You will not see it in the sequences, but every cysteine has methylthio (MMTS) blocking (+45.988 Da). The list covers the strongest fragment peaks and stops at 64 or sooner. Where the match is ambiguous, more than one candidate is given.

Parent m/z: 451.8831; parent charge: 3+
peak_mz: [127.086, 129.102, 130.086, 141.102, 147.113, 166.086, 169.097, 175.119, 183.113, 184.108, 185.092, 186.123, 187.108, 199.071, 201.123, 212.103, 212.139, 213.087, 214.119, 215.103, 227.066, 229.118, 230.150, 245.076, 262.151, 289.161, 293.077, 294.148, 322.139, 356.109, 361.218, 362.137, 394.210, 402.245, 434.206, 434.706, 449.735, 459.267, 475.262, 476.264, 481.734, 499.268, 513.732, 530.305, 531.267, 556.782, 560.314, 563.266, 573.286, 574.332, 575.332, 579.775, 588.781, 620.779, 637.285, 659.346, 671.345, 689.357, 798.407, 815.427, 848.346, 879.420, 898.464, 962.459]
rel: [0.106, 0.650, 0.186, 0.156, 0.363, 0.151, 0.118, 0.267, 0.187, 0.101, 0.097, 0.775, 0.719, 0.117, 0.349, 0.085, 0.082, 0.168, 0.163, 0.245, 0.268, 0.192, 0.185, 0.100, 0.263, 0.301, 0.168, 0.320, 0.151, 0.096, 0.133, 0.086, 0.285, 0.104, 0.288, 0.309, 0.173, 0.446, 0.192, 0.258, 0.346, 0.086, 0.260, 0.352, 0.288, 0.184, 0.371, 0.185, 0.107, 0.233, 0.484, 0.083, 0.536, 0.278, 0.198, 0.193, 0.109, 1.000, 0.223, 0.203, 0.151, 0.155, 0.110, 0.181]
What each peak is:
- 129.102: y1-H2O
- 588.781: y10-CH4SO(2+)
- 147.113: y1
- 201.123: a2
- 481.734: y8-CH4SO(2+)
- 294.148: y2
- 531.267: y9-CH4SO(2+)
- 620.779: y10(2+)
- 513.732: y8(2+)
- 815.427: y7-CH4SO
- 637.285: y5
- 229.118: b2
- 130.086: y1-NH3
- 563.266: y9(2+)
- 230.150: y2-CH4SO
- 962.459: y8-CH4SO
- 879.420: y7
- 573.286: y5-CH4SO
Plausible peptides:
1. IDVM[Oxidation]NKDEVM[Oxidation]K: near certain, 99%
Modifications: oxidation on M4 and oxidation on M10 | Formula: C55H96N14O21S2 | Precursor error: -3.0 ppm | Intensity explained: 32% | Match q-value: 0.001
Probable co-eluting peptide: NPDVNVSR (2+, m/z 450.73): y1 175.119, b2 212.103, y2 262.151, y3 361.218, y4 475.262, y5 574.332, y6 689.357

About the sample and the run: The sample material stems from Marchantia polymorpha. Cleavage enzyme: trypsin. Note that the data were acquired on Orbitrap Exploris 480 with HCD fragmentation.